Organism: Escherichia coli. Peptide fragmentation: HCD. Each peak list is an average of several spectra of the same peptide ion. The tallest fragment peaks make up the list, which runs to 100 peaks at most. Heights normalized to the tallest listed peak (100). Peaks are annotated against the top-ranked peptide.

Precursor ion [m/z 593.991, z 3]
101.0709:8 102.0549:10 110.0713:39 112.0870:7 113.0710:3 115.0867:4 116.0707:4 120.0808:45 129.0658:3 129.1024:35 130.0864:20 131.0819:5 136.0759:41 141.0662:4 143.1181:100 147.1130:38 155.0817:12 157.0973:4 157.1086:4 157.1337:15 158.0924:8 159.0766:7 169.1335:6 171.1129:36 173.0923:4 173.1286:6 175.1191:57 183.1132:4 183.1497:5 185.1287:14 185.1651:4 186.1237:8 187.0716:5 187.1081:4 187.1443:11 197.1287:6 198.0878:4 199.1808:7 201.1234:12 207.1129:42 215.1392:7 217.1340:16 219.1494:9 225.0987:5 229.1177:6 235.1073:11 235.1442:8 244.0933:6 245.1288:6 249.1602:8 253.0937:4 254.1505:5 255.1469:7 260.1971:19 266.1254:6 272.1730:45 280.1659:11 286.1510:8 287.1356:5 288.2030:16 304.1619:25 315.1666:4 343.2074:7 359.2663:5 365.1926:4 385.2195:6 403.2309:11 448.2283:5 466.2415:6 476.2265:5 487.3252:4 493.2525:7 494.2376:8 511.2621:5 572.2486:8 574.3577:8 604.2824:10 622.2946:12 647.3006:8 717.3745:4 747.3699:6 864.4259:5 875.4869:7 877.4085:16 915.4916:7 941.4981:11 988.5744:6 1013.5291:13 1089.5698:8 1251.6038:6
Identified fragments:
ion	m/z
y1	147.1130
y2	260.1971
y3	359.2663
y5	487.3252
y6	574.3577
y9	875.4869
y10	988.5744
b2	171.1129
y1-18	129.1024
y1-17	130.0864
a2	143.1181
int(EGG)	244.0933
int(ASGA)	287.1356
int(SGAV)	315.1666
int(GGLH)	365.1926
imm Q	101.0709
imm E	102.0549
imm H	110.0713
Potential peptides:
1. AVEGGLHQIETASGAVLK: probable, 90%
Calculated monoisotopic mass: 1778.9527 Da
Share of listed intensity explained: 32%
Protein's organism: Escherichia coli
Order taken from the database: A1-V2, E3-Q8, E10-A12, G14-A15